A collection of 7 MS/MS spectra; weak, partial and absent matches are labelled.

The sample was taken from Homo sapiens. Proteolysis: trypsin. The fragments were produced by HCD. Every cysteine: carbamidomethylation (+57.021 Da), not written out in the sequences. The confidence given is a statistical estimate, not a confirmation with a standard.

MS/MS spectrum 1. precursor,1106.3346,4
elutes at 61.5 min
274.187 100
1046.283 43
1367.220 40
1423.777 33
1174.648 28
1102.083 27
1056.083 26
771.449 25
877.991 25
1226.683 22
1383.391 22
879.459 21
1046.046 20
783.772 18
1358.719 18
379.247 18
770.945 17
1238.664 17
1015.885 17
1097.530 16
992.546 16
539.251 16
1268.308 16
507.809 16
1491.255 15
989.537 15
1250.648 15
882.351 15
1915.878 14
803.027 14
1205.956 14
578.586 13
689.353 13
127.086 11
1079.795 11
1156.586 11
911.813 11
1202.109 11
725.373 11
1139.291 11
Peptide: KLHEEEIQELQAQIQEQHVQIDVDVSKPDLTAALRDVR via the M+1 peak
Estimated confidence: toss-up, 45%
Other contenders: KLHEEEIQELQAQIQEQ[Deamidated]HVQIDVDVSKPDLTAALRDVR (long shot, 10%)
Peak identities for the first candidate: 127.086 is b(3)+++, 274.187 is y(2), 379.247 is b(3), 507.809 is y(9)++, 689.353 is b(11)++, 770.945 is y(14)++, 771.449 is y(14)++ isotope, 877.991 is y(16)++, 879.459 is b(7), 1056.083 is y(19)++, 1097.530 is b(18)-H2O++, 1226.683 is y(11), 1383.391 is b(36)+++

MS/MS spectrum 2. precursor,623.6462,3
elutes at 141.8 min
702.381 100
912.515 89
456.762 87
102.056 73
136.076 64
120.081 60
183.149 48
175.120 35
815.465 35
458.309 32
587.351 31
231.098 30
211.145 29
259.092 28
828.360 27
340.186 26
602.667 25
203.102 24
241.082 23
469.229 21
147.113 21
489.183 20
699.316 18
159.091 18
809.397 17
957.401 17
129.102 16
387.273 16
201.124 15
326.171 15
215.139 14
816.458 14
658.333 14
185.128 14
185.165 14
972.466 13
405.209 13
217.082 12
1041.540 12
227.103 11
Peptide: TEEEPLEEPLDEALVR
Estimated confidence: near certain, 99%
Other contenders: none found
Monoisotopic mass: 1867.9051 Da
Matched intensity: 72%
Residues whose order the peaks leave open: T1-E2, P5-L6, L14-V15
Peak identities: 102.056 is immonium E, 175.120 is y(1), 183.149 is int. PL-CO, 185.128 is int. AL, 203.102 is a(2), 211.145 is int. PL, 227.103 is int. EP, 231.098 is b(2), 241.082 is int. EE-H2O, 259.092 is int. EE, 326.171 is int. PLD, 340.186 is int. EPL, 387.273 is y(3), 456.762 is y(8)++, 458.309 is y(4), 469.229 is int. EEPL, 489.183 is b(4), 587.351 is y(5), 699.316 is b(6), 702.381 is y(6), 815.465 is y(7), 828.360 is b(7), 912.515 is y(8), 957.401 is b(8), 1041.540 is y(9)

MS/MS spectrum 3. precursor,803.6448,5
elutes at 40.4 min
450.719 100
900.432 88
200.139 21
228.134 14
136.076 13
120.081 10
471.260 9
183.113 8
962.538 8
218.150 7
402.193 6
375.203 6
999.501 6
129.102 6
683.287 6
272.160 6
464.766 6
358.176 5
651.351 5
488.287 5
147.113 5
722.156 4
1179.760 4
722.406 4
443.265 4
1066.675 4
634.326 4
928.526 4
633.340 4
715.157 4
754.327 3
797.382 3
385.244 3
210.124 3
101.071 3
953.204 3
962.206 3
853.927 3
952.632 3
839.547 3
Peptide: QVFLYPEKDEPTYILNIKRGIISALLVPPETEEAK
Estimated confidence: very likely, 90%
Other contenders: none found
Monoisotopic mass: 4013.1765 Da
Matched intensity: 84%
Residues whose order the peaks leave open: Q1-V2, P6-L26, P29-E33
Peak identities: 101.071 is a(1), 120.081 is immonium F, 129.102 is y(1)-H2O, 136.076 is immonium Y, 147.113 is y(1), 200.139 is a(2), 210.124 is b(2)-H2O, 218.150 is y(2), 228.134 is b(2), 272.160 is int. ISA, 358.176 is b(3)-NH3, 375.203 is b(3), 385.244 is int. IISA, 402.193 is y(7)++, 450.719 is y(8)++, 471.260 is b(4)-NH3, 488.287 is b(4), 633.340 is b(5)-H2O, 634.326 is b(5)-NH3, 651.351 is b(5), 683.287 is int. PPETEE, 797.382 is b(13)-NH3++, 853.927 is b(14)-NH3++, 900.432 is y(8), 999.501 is y(9)

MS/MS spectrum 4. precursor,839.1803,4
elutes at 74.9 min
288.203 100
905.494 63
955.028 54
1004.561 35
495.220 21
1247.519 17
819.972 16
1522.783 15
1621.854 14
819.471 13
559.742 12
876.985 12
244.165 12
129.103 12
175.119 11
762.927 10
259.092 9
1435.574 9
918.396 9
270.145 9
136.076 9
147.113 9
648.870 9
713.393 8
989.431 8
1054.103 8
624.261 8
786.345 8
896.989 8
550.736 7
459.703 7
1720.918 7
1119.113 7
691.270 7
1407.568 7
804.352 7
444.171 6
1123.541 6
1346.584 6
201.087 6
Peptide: [Carbamyl]-N[Deamidated]GEKMSINAEEVVVGDLVEVKGGDRIPADLR
Estimated confidence: near certain, 99%
Other contenders: none found
Monoisotopic mass: 3352.6933 Da
Matched intensity: 81%
Residues whose order the peaks leave open: N1-S6, V20-D29
Peak identities: 175.119 is y(1), 201.087 is int. AE, 259.092 is int. EE, 288.203 is y(2), 444.171 is int. NAEE, 459.703 is b(8)++, 495.220 is b(9)++, 550.736 is b(10)-H2O++, 559.742 is b(10)++, 624.261 is b(11)++, 648.870 is y(12)++, 691.270 is b(6), 713.393 is y(13)++, 762.927 is y(14)++, 786.345 is b(7)-H2O, 804.352 is b(7), 819.471 is y(15)++, 819.972 is y(15)++ isotope, 876.985 is y(16)++, 896.989 is y(17)-NH3++, 905.494 is y(17)++, 918.396 is b(8), 955.028 is y(18)++, 989.431 is b(9), 1004.561 is y(19)++, 1054.103 is y(20)++, 1247.519 is b(11), 1346.584 is b(12)

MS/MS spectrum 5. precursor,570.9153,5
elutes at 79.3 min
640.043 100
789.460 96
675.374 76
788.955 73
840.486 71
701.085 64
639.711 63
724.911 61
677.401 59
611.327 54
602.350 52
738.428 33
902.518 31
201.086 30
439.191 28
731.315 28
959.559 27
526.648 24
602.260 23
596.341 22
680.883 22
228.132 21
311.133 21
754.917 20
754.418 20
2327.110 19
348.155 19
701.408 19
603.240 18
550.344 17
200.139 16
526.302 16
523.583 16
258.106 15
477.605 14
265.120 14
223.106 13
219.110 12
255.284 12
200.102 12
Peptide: QAQEYEALLNIKVKLEAEIATYRR via the M+1 peak
Estimated confidence: very likely, 90%
Other contenders: none found
Monoisotopic mass: 2848.5447 Da
Matched intensity: 65%
Residues whose order the peaks leave open: Q1-A2, Q3-E6, N10-I11, L15-R24
Peak identities: 200.102 is b(2), 200.139 is int. LN-CO, 201.086 is int. EA, 228.132 is int. LN, 258.106 is int. QE, 311.133 is b(3)-NH3, 439.191 is b(4)-H2O, 526.302 is y(13)+++, 602.260 is b(5)-H2O, 603.240 is b(5)-NH3, 611.327 is y(10)++, 639.711 is y(16)+++, 640.043 is y(16)+++ isotope, 675.374 is y(11)++, 677.401 is y(17)+++, 701.085 is y(18)+++, 724.911 is y(12)++, 788.955 is y(13)++, 789.460 is y(13)++ isotope, 902.518 is y(15)++

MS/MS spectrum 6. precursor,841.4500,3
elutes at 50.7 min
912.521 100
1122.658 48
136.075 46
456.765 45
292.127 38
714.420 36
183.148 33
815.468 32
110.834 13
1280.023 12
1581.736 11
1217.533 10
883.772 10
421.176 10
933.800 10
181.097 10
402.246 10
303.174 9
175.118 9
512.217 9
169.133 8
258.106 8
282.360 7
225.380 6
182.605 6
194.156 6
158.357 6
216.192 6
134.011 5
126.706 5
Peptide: LAQQYYLVYQEPIPTAQLVQR via the M+1 peak
Estimated confidence: very likely, 90%
Other contenders: none found
Monoisotopic mass: 2520.3377 Da
Matched intensity: 67%
Residues whose order the peaks leave open: L1-E11, P12-I13, A16-L18
Peak identities: 136.075 is immonium Y, 175.118 is y(1), 258.106 is int. QE, 292.127 is int. QY, 303.174 is y(2), 402.246 is y(3), 456.765 is y(8)++, 714.420 is y(6), 815.468 is y(7), 912.521 is y(8), 1122.658 is y(10)

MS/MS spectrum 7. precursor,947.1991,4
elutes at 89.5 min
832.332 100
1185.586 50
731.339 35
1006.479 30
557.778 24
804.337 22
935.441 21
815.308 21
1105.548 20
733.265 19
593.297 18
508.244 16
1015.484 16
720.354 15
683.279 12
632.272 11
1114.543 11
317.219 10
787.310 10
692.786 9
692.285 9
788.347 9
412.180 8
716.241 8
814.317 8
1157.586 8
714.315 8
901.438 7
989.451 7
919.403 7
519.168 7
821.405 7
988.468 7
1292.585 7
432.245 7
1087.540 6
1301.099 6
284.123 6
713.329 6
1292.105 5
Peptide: STRPGSSDINVAPGEQGPDQEETNTLVANTSNSN[Deamidated]GLK
Estimated confidence: very likely, 90%
Other contenders: none found
Monoisotopic mass: 3784.7624 Da
Matched intensity: 52%
Residues whose order the peaks leave open: S1-D8, P13-L26, S31-S33, G35-K37
Peak identities: 284.123 is int. PGE, 317.219 is y(3), 412.180 is int. PGEQ, 432.245 is y(4), 508.244 is b(10)++, 557.778 is b(11)++, 593.297 is b(12)++, 720.354 is y(7), 788.347 is b(8), 821.405 is y(8), 901.438 is b(9), 935.441 is y(9), 988.468 is y(10)-H2O, 989.451 is y(10)-NH3, 1006.479 is y(10), 1015.484 is b(10), 1087.540 is y(11)-H2O, 1105.548 is y(11), 1114.543 is b(11), 1157.586 is a(12), 1185.586 is b(12), 1292.105 is y(25)-H2O++, 1292.585 is y(25)-NH3++, 1301.099 is y(25)++